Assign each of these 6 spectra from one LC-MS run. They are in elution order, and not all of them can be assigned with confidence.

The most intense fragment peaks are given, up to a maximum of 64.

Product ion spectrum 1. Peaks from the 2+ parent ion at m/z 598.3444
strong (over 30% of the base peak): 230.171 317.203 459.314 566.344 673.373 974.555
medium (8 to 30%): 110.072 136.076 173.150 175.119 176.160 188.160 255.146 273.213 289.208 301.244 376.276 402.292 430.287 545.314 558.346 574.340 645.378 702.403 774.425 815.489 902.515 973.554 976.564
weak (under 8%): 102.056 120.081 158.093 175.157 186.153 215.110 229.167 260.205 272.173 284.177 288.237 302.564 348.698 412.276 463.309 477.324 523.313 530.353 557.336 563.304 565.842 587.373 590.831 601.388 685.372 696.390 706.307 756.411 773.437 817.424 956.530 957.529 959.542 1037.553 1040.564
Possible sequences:
- [+229.1629]-SLHELNPR selected as M+1: 0.98
Matched intensity: 31%
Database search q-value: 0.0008
Taxon: Mus musculus
Annotation: Imm-E 102.056; Imm-H 110.072; y1-NH3 158.093; y1 175.119; tag ion 230.171; y2-NH3 255.146; y2 272.173; a1 289.208; b1 317.203; b4^2 348.698; a2 402.292; b2-H2O 412.276; b2 430.287; b4 696.390

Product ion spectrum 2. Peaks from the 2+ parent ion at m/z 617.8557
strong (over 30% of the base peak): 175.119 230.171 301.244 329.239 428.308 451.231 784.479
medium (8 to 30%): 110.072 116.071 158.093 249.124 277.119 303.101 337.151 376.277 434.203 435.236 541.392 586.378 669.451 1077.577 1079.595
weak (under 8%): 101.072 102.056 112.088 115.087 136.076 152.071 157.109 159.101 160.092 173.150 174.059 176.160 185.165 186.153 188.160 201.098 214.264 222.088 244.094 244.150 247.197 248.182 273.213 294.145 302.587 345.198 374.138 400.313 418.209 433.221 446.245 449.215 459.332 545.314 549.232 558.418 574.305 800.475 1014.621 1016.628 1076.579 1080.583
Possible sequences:
- [+229.1629]-VVIQDP[+15.9949]YR: 0.65
Annotation: Imm-Q 101.072; Imm-R-NH3 112.088; Imm-Y 136.076; y1-H2O 157.109; y1-NH3 158.093; y1 175.119; tag ion 230.171; int QD 244.094; int P[+15.9949]Y-CO 249.124; int P[+15.9949]Y 277.119; a1 301.244; b1 329.239; a2 400.313; b2 428.308; y3-H2O 433.221; y3-NH3 434.203; y3 451.231; b3 541.392; y4-NH3 549.232; b4 669.451; b5 784.479

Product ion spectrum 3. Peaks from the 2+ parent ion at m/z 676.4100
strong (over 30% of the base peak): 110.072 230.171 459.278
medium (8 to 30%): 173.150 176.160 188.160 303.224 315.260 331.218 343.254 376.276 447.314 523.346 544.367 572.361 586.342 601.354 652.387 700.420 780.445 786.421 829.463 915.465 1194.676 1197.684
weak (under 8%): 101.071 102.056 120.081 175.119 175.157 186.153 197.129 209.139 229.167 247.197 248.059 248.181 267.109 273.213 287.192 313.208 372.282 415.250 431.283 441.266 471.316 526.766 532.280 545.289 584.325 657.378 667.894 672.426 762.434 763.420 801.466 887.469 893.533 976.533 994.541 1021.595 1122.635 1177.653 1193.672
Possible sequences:
- [+229.1629]-TQIQEFK[+229.1629]: 0.90
Precursor mass error: +10.5 ppm
Matched intensity: 56%
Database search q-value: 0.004
Annotation: Imm-Q 101.071; Imm-E 102.056; Imm-F 120.081; tag ion 230.171; a1 303.224; b1 331.218; y1 376.276; a2 431.283; b2-H2O 441.266; b2 459.278; y2 523.346; a3 544.367; b3 572.361; y3 652.387; precursor-NH3^2 667.894; a4 672.426; b4 700.420; y4-H2O 762.434; y4-NH3 763.420; y4 780.445; a5 801.466; b5 829.463; y5 893.533; b6 976.533; y6 1021.595

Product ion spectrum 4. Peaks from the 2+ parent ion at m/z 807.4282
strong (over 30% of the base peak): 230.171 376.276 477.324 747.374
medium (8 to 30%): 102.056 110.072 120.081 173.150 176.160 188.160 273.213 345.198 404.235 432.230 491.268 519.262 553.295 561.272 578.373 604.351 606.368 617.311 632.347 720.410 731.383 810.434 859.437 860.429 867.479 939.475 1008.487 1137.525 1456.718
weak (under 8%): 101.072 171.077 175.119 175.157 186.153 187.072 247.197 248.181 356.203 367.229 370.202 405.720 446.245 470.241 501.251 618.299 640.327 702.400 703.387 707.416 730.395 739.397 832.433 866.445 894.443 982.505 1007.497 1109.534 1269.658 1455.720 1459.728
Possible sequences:
- [+229.1629]-DSSLDFNETK[+229.1629]: 0.99
Precursor mass error: +4.2 ppm
Matched intensity: 63%
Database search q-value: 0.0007
Taxon: Mus musculus
Annotation: Imm-E 102.056; Imm-F 120.081; tag ion 230.171; b1 345.198; y1 376.276; a2 404.235; b2 432.230; y2 477.324; a3 491.268; b3-H2O 501.251; b3 519.262; a4 604.351; y3 606.368; b4 632.347; y4-H2O 702.400; y4-NH3 703.387; y4 720.410; b5 747.374; a6 866.445; y5 867.479; b6 894.443; y6 982.505; b7 1008.487; a8 1109.534; b8 1137.525; y9 1269.658

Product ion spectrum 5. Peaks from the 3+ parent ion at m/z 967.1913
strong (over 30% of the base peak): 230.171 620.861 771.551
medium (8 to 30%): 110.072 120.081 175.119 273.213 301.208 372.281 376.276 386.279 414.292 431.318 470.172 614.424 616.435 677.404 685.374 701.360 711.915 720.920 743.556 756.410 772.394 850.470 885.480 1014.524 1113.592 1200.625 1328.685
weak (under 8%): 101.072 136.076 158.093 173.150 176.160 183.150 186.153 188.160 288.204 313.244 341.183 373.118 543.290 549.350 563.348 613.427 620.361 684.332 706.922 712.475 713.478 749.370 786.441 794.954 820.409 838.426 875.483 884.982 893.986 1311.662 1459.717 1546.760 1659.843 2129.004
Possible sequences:
- [+229.1629]-ALK[+229.1629]PPC[+57.0215]DLSMQSVEIAGTTD[-18.0106]GIR: 0.65
- [+229.1629]-ALK[+229.1629]PPC[+57.0215]DLSMQSVEIAGTT[-18.0106]DGIR: 0.20
Taxon: Mus musculus
Annotation (first sequence): Imm-Q 101.072; y1-NH3 158.093; y1 175.119; tag ion 230.171; a1 273.213; y2 288.204; b1 301.208; int PC[+57.0215]D 373.118; b3^2 386.279; b2 414.292; int PPC[+57.0215]D 470.172; y5 543.290; b6^2 563.348; b7^2 620.861; b8^2 677.404; y7-NH3 684.332; y7 701.360; b9-H2O^2 711.915; b9^2 720.920; a3 743.556; b3 771.551; y8 772.394; b10^2 786.441; b11^2 850.470; b12-H2O^2 884.982; y9 885.480; b12^2 893.986; y10 1014.524; y11 1113.592; y12 1200.625; y13-NH3 1311.662; y13 1328.685; y14 1459.717; y15 1546.760; y16 1659.843; y20 2129.004

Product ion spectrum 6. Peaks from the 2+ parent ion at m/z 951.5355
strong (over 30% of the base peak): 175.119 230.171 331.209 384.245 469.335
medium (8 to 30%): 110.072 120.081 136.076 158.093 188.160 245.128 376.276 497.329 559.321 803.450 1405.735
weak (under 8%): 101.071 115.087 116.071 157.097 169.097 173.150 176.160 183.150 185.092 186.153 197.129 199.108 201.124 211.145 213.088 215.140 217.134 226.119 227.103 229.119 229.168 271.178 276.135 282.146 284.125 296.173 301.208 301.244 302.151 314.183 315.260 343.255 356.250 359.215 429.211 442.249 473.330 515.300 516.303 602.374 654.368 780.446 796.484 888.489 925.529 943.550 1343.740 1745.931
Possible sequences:
- [+229.1629]-PGLPTTFATLDIDGVR: 0.99
Precursor mass error: +5.4 ppm
Matched intensity: 65%
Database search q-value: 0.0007
Taxon: Mus musculus
Annotation: Imm-F 120.081; int GV 157.097; y1-NH3 158.093; y1 175.119; int LP-CO 183.150; int TL-H2O 197.129; int PT 199.108; int LD-CO 201.124; int LP 211.145; int TL 215.140; int LD 229.119; tag ion 230.171; y3-NH3 314.183; y3 331.209; a2 356.250; b2 384.245; y4-NH3 429.211; a3 469.335; b3 497.329; y5 559.321; b6 796.484; y8 888.489; b7-H2O 925.529; b7 943.550; b11 1343.740; y13 1405.735

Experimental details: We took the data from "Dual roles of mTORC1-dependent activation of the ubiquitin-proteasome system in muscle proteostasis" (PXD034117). Sample origin: Mus musculus. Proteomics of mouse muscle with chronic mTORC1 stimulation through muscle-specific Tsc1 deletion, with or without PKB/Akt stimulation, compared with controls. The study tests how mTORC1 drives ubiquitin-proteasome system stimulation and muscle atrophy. Sample details: material: skeletal muscle. Digested with trypsin. Note that the instrument was Q Exactive HF.